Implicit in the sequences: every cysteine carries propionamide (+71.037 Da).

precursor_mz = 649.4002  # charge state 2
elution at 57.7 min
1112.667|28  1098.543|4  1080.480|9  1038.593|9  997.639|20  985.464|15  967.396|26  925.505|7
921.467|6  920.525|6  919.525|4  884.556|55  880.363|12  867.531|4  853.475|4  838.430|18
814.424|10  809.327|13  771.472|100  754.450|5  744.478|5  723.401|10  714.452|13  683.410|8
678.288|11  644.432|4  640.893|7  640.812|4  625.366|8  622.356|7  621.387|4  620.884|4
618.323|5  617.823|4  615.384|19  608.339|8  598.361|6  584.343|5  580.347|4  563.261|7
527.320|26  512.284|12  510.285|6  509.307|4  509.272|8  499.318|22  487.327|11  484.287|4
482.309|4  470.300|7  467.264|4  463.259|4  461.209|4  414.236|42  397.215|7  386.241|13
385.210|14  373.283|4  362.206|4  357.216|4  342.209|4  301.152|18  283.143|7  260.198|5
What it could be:
#1 GKDLIGVQNLLK, confident, 99%
Molecular formula: C58H104N16O17; Theoretical neutral mass: 1296.7765 Da; Explained intensity: 65%; Backbone bonds with an ion: 10 of 11; From protein: Spectrin alpha chain, non-erythrocytic 1 (SPTAN1, Q13813); Position in protein: 813-824; Taxon: Homo sapiens; Precursor neutral mass: 1296.786 Da; Residues the ladder does not order: L11-K12
Ion assignments:
- 260.198: y2
- 283.143: b3-18
- 301.152: b3
- 342.209: b7^2
- 357.216: internal KDL
- 373.283: y3
- 386.241: y7^2
- 397.215: b4-17
- 414.236: b4
- 463.259: b9^2
- 470.300: y4-17
- 487.327: y4
- 499.318: y9^2
- 509.307: b5-18
- 510.285: b5-17
- 527.320: b5
- 584.343: b6
- 598.361: y5-17
- 615.384: y5
- 620.884: y11^2
- 621.387: y11^2 iso1
- 640.893: prec-17^2
- 683.410: b7
- 714.452: y6
- 754.450: y7-17
- 771.472: y7
- 867.531: y8-17
- 884.556: y8
- 925.505: b9
- 997.639: y9
- 1038.593: b10
- 1112.667: y10
Apparently also in the isolation window: FALSAMDMEQR/2 at m/z 649.80, with y4 563.261, y5 678.288, y6 809.327, y7 880.363, y8 967.396, y9 1080.480

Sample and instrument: In terms of species, the sample is from Homo sapiens. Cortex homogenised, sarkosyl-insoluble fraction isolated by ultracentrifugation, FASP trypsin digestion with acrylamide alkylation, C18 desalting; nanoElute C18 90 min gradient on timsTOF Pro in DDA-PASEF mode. Sample details: material: cerebral cortex; clinical group: chronic traumatic encephalopathy; extract: sarkosyl-insoluble fraction. The digest was prepared with trypsin. Spectrometer: timsTOF Pro.